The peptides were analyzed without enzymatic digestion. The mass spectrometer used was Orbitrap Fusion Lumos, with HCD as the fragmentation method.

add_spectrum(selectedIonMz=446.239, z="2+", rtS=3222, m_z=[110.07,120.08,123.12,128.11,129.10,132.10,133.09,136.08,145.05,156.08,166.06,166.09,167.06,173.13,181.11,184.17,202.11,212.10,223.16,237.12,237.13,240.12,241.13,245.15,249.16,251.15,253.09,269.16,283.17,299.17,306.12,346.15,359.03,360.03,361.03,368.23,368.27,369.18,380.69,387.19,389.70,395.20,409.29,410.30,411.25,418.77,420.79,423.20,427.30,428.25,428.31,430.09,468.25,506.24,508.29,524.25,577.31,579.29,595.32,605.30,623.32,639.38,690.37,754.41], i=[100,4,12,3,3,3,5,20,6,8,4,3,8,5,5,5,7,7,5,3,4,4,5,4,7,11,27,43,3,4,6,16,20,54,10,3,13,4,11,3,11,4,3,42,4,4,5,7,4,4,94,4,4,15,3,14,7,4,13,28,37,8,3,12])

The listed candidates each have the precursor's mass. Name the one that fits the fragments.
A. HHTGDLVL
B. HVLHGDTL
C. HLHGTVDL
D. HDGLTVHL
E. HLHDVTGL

D - HDGLTVHL. A count of matched b and y ions gives 3 for A, 4 for B, 4 for C, 11 for D and 4 for E.

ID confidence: high, 99%
Assignments: 110.07 imm. H, 132.10 y1+, 212.10 b4++, 251.15 y2-H2O+, 253.09 b2+, 269.16 y2+, 368.23 y3+, 380.69 b7++, 387.19 int DGLT, 395.20 a4+, 423.20 b4+, 506.24 b5-H2O+, 524.25 b5+, 595.32 a6+, 605.30 b6-H2O+, 623.32 b6+, 639.38 y6+, 754.41 y7+